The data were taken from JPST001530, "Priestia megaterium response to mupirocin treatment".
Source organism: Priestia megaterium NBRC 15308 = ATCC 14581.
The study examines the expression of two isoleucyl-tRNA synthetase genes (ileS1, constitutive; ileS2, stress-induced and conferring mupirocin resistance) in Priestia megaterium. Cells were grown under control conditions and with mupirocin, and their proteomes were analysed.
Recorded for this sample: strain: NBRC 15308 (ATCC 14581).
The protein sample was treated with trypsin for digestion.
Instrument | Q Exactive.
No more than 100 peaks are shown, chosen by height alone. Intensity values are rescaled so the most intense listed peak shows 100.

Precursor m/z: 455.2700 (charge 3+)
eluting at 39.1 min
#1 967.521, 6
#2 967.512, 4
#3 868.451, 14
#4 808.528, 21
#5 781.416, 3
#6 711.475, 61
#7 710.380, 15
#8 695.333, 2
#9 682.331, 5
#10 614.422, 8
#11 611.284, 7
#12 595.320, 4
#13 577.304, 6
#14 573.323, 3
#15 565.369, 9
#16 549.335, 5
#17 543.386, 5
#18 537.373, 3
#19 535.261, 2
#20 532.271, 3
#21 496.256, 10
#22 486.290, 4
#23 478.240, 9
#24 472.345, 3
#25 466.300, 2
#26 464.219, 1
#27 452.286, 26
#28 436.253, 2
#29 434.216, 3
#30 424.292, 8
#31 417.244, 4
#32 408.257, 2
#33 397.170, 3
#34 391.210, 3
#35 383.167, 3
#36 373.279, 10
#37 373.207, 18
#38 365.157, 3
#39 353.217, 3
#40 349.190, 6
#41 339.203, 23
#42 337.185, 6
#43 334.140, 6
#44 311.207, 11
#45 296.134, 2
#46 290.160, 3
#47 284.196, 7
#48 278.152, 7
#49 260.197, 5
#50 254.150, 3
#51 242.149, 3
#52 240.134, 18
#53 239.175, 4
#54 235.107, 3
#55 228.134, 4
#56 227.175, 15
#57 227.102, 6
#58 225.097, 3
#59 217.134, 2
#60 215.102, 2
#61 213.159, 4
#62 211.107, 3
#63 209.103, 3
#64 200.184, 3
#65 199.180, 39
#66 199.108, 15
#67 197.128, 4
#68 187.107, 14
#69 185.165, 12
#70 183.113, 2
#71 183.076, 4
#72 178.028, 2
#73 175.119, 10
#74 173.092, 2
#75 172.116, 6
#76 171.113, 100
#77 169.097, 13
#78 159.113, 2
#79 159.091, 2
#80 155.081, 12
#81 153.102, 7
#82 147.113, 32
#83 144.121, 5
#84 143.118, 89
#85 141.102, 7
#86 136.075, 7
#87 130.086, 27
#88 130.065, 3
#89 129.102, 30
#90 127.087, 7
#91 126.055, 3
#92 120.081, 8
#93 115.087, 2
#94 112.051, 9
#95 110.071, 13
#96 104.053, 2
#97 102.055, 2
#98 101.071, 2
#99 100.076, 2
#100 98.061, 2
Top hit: AVLIVSAHSLPEK 99%
Precursor mass error: +0.8 ppm; Intensity explained: 43%; Bonds covered: 10 of 12; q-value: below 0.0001; From protein: Coproporphyrin III ferrochelatase (hemH, A0A0B6AHE3); Protein positions: 176-188; Protein's organism: Priestia megaterium; Order not shown by the fragments: A1-V2, P11-E12
Fragment annotation:
  102.055 imm. E
  110.071 imm. H
  129.102 y1-H2O
  130.086 y1-NH3
  143.118 a2
  144.121 a2 isotope
  147.113 y1
  153.102 b2-H2O
  171.113 b2
  172.116 b2 isotope
  187.107 y3++
  284.196 b3
  296.134 SAH internal
  373.207 y3
  383.167 SAHS internal
  391.210 y7++
  486.290 y4
  565.369 b6-H2O
  573.323 y5
  710.380 y6
  781.416 y7
  868.451 y8
  967.521 y9